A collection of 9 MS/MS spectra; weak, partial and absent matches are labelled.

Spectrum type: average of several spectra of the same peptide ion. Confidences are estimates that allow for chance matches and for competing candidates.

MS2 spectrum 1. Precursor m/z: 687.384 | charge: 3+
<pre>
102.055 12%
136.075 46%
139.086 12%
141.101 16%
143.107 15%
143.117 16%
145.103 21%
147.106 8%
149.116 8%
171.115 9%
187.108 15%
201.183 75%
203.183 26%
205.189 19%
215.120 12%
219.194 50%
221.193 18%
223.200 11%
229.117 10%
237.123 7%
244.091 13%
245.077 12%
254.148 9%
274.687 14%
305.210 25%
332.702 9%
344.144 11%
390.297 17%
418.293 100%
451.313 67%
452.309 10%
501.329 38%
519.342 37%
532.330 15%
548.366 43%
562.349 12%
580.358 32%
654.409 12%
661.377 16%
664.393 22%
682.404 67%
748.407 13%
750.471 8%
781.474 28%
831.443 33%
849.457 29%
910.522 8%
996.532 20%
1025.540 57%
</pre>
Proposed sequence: [iTRAQ8plex]-ITYVEDVADGLEK[iTRAQ8plex]
Probability correct: 99%
Lower-ranked matches: none found
What each peak is:
<pre>
102.055 12% <imm(E)>
136.075 46% <imm(Y)>
139.086 12% <?>
141.101 16% <?>
143.107 15% <?>
143.117 16% <int VA-CO>
145.103 21% <?>
147.106 8% <?>
149.116 8% <?>
171.115 9% <int VA>
187.108 15% <?>
201.183 75% <?>
203.183 26% <?>
205.189 19% <?>
215.120 12% <?>
219.194 50% <?>
221.193 18% <?>
223.200 11% <?>
229.117 10% <int VE>
237.123 7% <?>
244.091 13% <int ADG>
245.077 12% <int ED>
254.148 9% <?>
274.687 14% <?>
305.210 25% <cleaved tag>
332.702 9% <?>
344.144 11% <int VED>
390.297 17% <a1>
418.293 100% <b1>
451.313 67% <y1>
452.309 10% <y1 iso1>
501.329 38% <b2-H2O>
519.342 37% <b2>
532.330 15% <?>
548.366 43% <?>
562.349 12% <y2-H2O>
580.358 32% <y2>
654.409 12% <a3>
661.377 16% <?>
664.393 22% <b3-H2O>
682.404 67% <b3>
748.407 13% <?>
750.471 8% <y4>
781.474 28% <b4>
831.443 33% <?>
849.457 29% <?>
910.522 8% <b5>
996.532 20% <?>
1025.540 57% <b6>
</pre>

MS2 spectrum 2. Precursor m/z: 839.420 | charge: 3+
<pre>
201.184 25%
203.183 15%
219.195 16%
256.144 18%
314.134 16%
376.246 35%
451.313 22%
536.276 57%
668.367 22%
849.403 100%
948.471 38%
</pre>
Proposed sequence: [iTRAQ8plex]-AC[Carbamidomethyl]PTDVLEM[Oxidation]IPWDGC[Carbamidomethyl]K[iTRAQ8plex]
Probability correct: 60%
Lower-ranked matches: [iTRAQ8plex]-AC[Carbamidomethyl]PTDVLEMIPW[Oxidation]DGC[Carbamidomethyl]K[iTRAQ8plex] [30%]
The peaks do not settle the modification site.
What each peak is (top candidate):
<pre>
201.184 25% <?>
203.183 15% <?>
219.195 16% <?>
256.144 18% <?>
314.134 16% <int PTD>
376.246 35% <b1>
451.313 22% <y1>
536.276 57% <b2>
668.367 22% <y3>
849.403 100% <b5>
948.471 38% <b6>
</pre>

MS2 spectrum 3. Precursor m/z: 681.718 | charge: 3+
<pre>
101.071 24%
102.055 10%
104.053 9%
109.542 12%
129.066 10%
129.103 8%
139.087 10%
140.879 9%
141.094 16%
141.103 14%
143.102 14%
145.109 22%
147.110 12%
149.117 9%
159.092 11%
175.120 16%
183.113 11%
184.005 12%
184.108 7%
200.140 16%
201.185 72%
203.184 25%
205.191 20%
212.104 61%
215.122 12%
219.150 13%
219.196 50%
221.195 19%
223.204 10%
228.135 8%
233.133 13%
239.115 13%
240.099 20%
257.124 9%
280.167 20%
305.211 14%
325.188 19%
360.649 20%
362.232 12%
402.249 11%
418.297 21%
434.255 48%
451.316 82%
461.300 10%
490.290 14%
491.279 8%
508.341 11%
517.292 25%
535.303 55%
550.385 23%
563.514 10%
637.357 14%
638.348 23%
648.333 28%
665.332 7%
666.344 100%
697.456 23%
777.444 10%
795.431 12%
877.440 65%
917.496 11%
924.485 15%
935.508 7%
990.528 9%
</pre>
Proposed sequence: [iTRAQ8plex]-ETMPNIQQ[Deamidated]VFVK[iTRAQ8plex]
Probability correct: 50%
Lower-ranked matches: [iTRAQ8plex]-ETMPNIQ[Deamidated]QVFVK[iTRAQ8plex] [50%]
The peaks do not settle the modification site.
What each peak is (top candidate):
<pre>
101.071 24% <imm(Q)>
102.055 10% <imm(E)>
104.053 9% <imm(M)>
109.542 12% <?>
129.066 10% <?>
129.103 8% <?>
139.087 10% <?>
140.879 9% <?>
141.094 16% <?>
141.103 14% <?>
143.102 14% <?>
145.109 22% <?>
147.110 12% <?>
149.117 9% <?>
159.092 11% <?>
175.120 16% <?>
183.113 11% <?>
184.005 12% <?>
184.108 7% <?>
200.140 16% <?>
201.185 72% <?>
203.184 25% <?>
205.191 20% <?>
212.104 61% <?>
215.122 12% <?>
219.150 13% <?>
219.196 50% <?>
221.195 19% <?>
223.204 10% <?>
228.135 8% <?>
233.133 13% <?>
239.115 13% <?>
240.099 20% <?>
257.124 9% <?>
280.167 20% <?>
305.211 14% <cleaved tag>
325.188 19% <int PNI>
360.649 20% <?>
362.232 12% <?>
402.249 11% <?>
418.297 21% <?>
434.255 48% <b1>
451.316 82% <y1>
461.300 10% <?>
490.290 14% <?>
491.279 8% <?>
508.341 11% <?>
517.292 25% <b2-H2O>
535.303 55% <b2>
550.385 23% <y2>
563.514 10% <?>
637.357 14% <?>
638.348 23% <a3>
648.333 28% <b3-H2O>
665.332 7% <?>
666.344 100% <b3>
697.456 23% <y3>
777.444 10% <?>
795.431 12% <?>
877.440 65% <b5>
917.496 11% <?>
924.485 15% <?>
935.508 7% <?>
990.528 9% <b6>
</pre>

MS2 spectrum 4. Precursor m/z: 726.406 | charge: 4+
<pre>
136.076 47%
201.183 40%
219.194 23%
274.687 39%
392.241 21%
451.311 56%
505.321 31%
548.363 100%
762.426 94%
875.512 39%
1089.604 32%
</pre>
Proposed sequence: [iTRAQ8plex]-SLQELVDLAQNYYTEVAIPK[iTRAQ8plex]
Probability correct: 90%
Lower-ranked matches: none found
What each peak is:
<pre>
136.076 47% <imm(Y)>
201.183 40% <?>
219.194 23% <?>
274.687 39% <y2++>
392.241 21% <b1>
451.311 56% <y1>
505.321 31% <b2>
548.363 100% <y2>
762.426 94% <b4>
875.512 39% <b5>
1089.604 32% <b7>
</pre>

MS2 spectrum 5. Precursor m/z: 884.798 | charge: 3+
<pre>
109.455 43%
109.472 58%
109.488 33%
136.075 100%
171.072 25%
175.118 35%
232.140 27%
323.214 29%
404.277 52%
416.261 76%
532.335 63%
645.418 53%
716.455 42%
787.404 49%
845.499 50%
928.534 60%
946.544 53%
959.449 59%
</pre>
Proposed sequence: [iTRAQ8plex]-VQLAETYLSQ[Deamidated]AALGDANADAIGR
Probability correct: 99%
Lower-ranked matches: none found
What each peak is:
<pre>
109.455 43% <?>
109.472 58% <?>
109.488 33% <?>
136.075 100% <imm(Y)>
171.072 25% <?>
175.118 35% <y1>
232.140 27% <y2>
323.214 29% <?>
404.277 52% <b1>
416.261 76% <y4>
532.335 63% <b2>
645.418 53% <b3>
716.455 42% <b4>
787.404 49% <y8>
845.499 50% <b5>
928.534 60% <b6-H2O>
946.544 53% <b6>
959.449 59% <y10>
</pre>

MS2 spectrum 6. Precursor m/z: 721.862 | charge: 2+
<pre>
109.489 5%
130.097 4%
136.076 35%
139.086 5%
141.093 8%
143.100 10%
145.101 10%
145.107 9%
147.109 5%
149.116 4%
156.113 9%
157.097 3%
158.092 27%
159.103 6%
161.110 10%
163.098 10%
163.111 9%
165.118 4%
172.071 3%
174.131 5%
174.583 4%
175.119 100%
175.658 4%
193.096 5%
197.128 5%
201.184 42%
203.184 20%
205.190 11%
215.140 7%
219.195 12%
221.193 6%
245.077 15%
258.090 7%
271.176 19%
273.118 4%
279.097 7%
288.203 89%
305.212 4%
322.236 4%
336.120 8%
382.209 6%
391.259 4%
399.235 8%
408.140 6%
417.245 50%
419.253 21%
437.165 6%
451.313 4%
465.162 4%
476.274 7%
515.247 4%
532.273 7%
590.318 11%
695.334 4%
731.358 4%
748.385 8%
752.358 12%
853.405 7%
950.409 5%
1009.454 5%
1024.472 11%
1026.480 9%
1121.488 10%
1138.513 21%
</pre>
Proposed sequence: [iTRAQ8plex]-NGNTGYDEIR
Probability correct: 99%
Lower-ranked matches: none found
What each peak is:
<pre>
109.489 5% <?>
130.097 4% <?>
136.076 35% <imm(Y)>
139.086 5% <?>
141.093 8% <?>
143.100 10% <?>
145.101 10% <?>
145.107 9% <?>
147.109 5% <?>
149.116 4% <?>
156.113 9% <?>
157.097 3% <?>
158.092 27% <y1-NH3>
159.103 6% <?>
161.110 10% <?>
163.098 10% <?>
163.111 9% <?>
165.118 4% <?>
172.071 3% <int GN>
174.131 5% <?>
174.583 4% <?>
175.119 100% <y1>
175.658 4% <?>
193.096 5% <?>
197.128 5% <?>
201.184 42% <?>
203.184 20% <?>
205.190 11% <?>
215.140 7% <?>
219.195 12% <?>
221.193 6% <?>
245.077 15% <int DE>
258.090 7% <?>
271.176 19% <y2-NH3>
273.118 4% <int GNT>
279.097 7% <int YD>
288.203 89% <y2>
305.212 4% <cleaved tag>
322.236 4% <?>
336.120 8% <int GYD>
382.209 6% <?>
391.259 4% <a1>
399.235 8% <y3-H2O>
408.140 6% <int YDE>
417.245 50% <y3>
419.253 21% <b1>
437.165 6% <int TGYD>
451.313 4% <?>
465.162 4% <int GYDE>
476.274 7% <b2>
515.247 4% <y4-NH3>
532.273 7% <y4>
590.318 11% <b3>
695.334 4% <y5>
731.358 4% <b5-NH3>
748.385 8% <b5>
752.358 12% <y6>
853.405 7% <y7>
950.409 5% <y8-NH3>
1009.454 5% <b7-NH3>
1024.472 11% <y9>
1026.480 9% <b7>
1121.488 10% <?>
1138.513 21% <?>
</pre>

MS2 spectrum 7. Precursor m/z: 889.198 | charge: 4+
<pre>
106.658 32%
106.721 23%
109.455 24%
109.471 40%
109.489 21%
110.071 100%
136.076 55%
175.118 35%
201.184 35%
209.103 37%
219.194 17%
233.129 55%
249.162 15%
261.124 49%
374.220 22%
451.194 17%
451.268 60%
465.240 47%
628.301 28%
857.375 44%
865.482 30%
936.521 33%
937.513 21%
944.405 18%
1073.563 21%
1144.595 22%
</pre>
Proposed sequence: [iTRAQ8plex]-C[Carbamidomethyl]YGGDSSTEPYIVAHNQLLAHATVVDLYR
Probability correct: 90%
Lower-ranked matches: none found
What each peak is:
<pre>
106.658 32% <?>
106.721 23% <?>
109.455 24% <?>
109.471 40% <?>
109.489 21% <?>
110.071 100% <imm(H)>
136.076 55% <imm(Y)>
175.118 35% <y1>
201.184 35% <?>
209.103 37% <int AH>
219.194 17% <?>
233.129 55% <int PY-CO>
249.162 15% <?>
261.124 49% <int PY>
374.220 22% <?>
451.194 17% <?>
451.268 60% <y3>
465.240 47% <b1>
628.301 28% <b2>
857.375 44% <b5>
865.482 30% <y7>
936.521 33% <y8>
937.513 21% <y8 iso1>
944.405 18% <b6>
1073.563 21% <y9>
1144.595 22% <y10>
</pre>

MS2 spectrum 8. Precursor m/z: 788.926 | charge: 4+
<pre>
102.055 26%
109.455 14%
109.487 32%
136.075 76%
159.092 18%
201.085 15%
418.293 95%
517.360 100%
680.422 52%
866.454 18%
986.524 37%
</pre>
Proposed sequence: [iTRAQ8plex]-LVYAEGAENGLEFTIVRPFNWIGPR
Probability correct: 60%
Lower-ranked matches: none found
What each peak is:
<pre>
102.055 26% <imm(E)>
109.455 14% <?>
109.487 32% <?>
136.075 76% <imm(Y)>
159.092 18% <imm(W)>
201.085 15% <int AE>
418.293 95% <b1>
517.360 100% <b2>
680.422 52% <b3>
866.454 18% <y14++>
986.524 37% <?>
</pre>

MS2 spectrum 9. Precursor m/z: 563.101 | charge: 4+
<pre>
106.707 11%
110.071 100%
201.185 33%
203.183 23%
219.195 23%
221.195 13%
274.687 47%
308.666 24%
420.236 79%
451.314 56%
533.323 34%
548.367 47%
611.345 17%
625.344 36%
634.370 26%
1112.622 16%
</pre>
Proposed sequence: [iTRAQ8plex]-DITPQGPVHILLIPK[iTRAQ8plex]
Probability correct: 99%
Lower-ranked matches: none found
What each peak is:
<pre>
106.707 11% <?>
110.071 100% <imm(H)>
201.185 33% <?>
203.183 23% <?>
219.195 23% <?>
221.195 13% <?>
274.687 47% <y2++>
308.666 24% <?>
420.236 79% <b1>
451.314 56% <y1>
533.323 34% <b2>
548.367 47% <y2>
611.345 17% <?>
625.344 36% <b9++>
634.370 26% <b3>
1112.622 16% <b8>
</pre>

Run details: Taxonomy: Arabidopsis thaliana. Precursors were fragmented using HCD.